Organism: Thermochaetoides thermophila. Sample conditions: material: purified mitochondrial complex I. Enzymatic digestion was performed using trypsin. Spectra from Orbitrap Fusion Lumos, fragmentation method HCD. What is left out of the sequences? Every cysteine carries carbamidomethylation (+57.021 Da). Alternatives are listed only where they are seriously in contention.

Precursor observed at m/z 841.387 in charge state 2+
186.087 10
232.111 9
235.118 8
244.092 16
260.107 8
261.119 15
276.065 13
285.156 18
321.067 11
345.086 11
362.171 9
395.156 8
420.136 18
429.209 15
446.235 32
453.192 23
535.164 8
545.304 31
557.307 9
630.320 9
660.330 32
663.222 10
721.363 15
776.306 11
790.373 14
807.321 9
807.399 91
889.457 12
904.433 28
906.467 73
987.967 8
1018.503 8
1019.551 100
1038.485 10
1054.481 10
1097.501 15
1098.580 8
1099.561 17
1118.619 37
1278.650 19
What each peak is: 446.235 (y4), 545.304 (y5 +V), 660.330 (y6 +D), 807.399 (y7 +F), 906.467 (y8 +V), 1019.551 (y9 +L), 1118.619 (y10 +V), 1278.650 (y11 +C), 244.092 (b3 +GAD), 663.222 (b6 +CCV), 776.306 (b7 +L), 429.209 (y4-17), 790.373 (y7-17), 186.087 (internal-NA), 232.111 (internal-CV-28), 260.107 (internal-CV), 276.065 (internal-DC), 321.067 (internal-CC), 362.171 (internal-VFD), 420.136 (internal-CCV), 535.164 (internal-DCCV)
Peptide call: GADCCVLVFDVNNAK
Estimated confidence: very strong, 99%
PTMs: only the fixed ones
Molecular formula: C70H112N20O24S2
Monoisotopic mass: 1680.7600 Da
Bond coverage: 9 of 14
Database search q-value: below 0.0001
Precursor neutral mass: 1680.759 Da
Order not shown by the fragments: G1-D3, N12-K15